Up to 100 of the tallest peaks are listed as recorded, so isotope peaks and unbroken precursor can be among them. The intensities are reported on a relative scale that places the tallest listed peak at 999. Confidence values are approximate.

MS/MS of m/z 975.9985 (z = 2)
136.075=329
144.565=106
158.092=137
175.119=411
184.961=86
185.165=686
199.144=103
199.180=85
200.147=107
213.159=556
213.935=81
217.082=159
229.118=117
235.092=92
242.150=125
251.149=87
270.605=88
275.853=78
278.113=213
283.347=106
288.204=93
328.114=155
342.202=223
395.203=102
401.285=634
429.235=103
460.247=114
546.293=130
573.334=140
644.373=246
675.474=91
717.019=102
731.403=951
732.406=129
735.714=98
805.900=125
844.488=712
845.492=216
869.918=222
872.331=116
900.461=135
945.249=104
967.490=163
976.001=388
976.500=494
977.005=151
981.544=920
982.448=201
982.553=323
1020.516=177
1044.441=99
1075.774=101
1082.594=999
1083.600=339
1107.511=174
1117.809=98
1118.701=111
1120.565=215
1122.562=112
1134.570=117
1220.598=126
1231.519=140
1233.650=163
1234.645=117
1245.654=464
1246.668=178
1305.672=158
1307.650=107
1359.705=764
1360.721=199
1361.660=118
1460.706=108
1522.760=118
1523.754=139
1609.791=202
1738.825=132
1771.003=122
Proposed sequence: IVESYNYTHLSAGDLLR
Estimated confidence: 99%
Formula: C87H135N23O28
Calculated monoisotopic mass: 1949.9847 Da
Bonds covered: 14 of 16
Peak labels: 175.119 = y1, 288.204 = y2, 401.285 = y3, 573.334 = y5, 644.373 = y6, 731.403 = y7, 844.488 = y8, 981.544 = y9, 1082.594 = y10, 1245.654 = y11, 1359.705 = y12, 1522.760 = y13, 1609.791 = y14, 1738.825 = y15, 869.918 = y15++, 213.159 = b2, 342.202 = b3, 429.235 = b4, 1107.511 = b9, 1220.598 = b10, 158.092 = y1-NH3, 185.165 = a2, 967.490 = p-NH3++, 976.001 = p++, 217.082 = internal-ES, 229.118 = internal-VE, 251.149 = internal-HL, 278.113 = internal-YN, 136.075 = imm Y, 732.406 = y7 iso1, 845.492 = y8 iso1, 976.500 = p++ iso1, 977.005 = p++ iso2, 982.553 = y9 iso1, 1083.600 = y10 iso1, 1246.668 = y11 iso1, 1523.754 = y13 iso1

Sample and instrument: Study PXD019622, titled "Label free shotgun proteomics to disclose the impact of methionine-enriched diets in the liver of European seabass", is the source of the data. Sample species: Dicentrarchus labrax. Sample details: material: liver; time: 85 days of feeding. The protein sample was treated with trypsin for digestion. The spectra were recorded on Q Exactive.